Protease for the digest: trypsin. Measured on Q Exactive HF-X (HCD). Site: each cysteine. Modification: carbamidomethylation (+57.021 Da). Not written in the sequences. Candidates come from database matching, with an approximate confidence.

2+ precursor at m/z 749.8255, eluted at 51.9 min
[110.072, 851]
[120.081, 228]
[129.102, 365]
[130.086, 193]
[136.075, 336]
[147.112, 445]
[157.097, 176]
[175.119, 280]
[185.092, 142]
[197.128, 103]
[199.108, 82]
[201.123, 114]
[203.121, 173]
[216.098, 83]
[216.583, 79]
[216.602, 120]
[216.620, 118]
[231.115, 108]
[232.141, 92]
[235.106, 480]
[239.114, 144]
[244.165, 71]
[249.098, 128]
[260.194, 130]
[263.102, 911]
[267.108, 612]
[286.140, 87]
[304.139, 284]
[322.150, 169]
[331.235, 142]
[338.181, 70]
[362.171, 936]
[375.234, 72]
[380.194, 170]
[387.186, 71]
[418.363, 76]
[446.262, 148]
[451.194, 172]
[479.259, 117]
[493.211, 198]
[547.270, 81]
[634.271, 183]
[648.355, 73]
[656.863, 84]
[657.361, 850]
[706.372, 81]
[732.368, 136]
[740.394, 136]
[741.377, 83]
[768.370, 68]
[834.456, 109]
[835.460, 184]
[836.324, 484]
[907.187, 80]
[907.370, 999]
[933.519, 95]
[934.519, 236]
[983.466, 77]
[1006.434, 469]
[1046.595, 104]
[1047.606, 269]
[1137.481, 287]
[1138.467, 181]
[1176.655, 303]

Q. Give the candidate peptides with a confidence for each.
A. DFVMVASDCNQGR 0.99

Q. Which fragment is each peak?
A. 120.081 = imm. F; 175.119 = y_1; 232.141 = y_2; 235.106 = a_2; 263.102 = b_2; 362.171 = b_3; 493.211 = b_4; 634.271 = y_5; 836.324 = y_7; 907.370 = y_8; 1006.434 = y_9; 1137.481 = y_10

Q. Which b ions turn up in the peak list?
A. b2, b3 and b4.

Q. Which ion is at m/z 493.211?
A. For m/z 493.211, the assignment is b_4: the first 4 residues (DFVM), charge 1+.